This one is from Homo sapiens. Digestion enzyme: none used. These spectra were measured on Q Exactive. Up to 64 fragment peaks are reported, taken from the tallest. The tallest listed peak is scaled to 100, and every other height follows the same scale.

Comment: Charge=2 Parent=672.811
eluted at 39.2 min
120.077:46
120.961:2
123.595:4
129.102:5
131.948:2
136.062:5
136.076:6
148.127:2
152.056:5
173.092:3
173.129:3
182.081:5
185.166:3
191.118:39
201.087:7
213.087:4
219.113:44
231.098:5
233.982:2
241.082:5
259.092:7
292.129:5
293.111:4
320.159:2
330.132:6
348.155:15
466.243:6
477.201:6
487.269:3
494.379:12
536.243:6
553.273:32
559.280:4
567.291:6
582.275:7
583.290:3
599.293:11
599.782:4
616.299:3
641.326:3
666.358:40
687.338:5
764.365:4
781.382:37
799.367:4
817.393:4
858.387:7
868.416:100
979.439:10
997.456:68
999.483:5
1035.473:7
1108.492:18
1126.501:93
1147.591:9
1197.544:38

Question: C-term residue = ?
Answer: That is tyrosine (Y).

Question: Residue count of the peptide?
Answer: 11 amino acid residues.

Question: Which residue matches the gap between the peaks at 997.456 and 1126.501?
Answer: The spacing comes out at 129.045. That corresponds to glutamate (E), residue mass 129.043.

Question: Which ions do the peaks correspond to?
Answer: {"136.076": "Imm-Y", "173.092": "int(AE-CO)", "182.081": "y1", "191.118": "a2", "201.087": "int(AE)", "219.113": "b2", "231.098": "int(EE-CO)", "241.082": "int(EE-H2O)", "259.092": "int(EE)", "292.129": "y2-H2O", "293.111": "y2-NH3", "320.159": "a3", "330.132": "int(AEE)", "348.155": "b3", "466.243": "y3", "477.201": "b4", "536.243": "y4-NH3", "553.273": "y4", "582.275": "b10²⁺", "666.358": "y5", "764.365": "y6-NH3", "781.382": "y6", "868.416": "y7", "979.439": "y8-H2O", "997.456": "y8", "1035.473": "b9", "1108.492": "y9-H2O", "1126.501": "y9", "1197.544": "y10"}

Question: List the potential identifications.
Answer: FAEESDLSRQY (confidence 99%)

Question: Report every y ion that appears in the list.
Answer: y1, y3, y4, y5, y6, y7, y8, y9 and y10.

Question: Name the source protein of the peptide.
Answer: General transcription factor 3C polypeptide 1 (GTF3C1, Q12789), residues 433 to 443.

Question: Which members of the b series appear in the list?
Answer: b2, b3, b4, b9 and b10.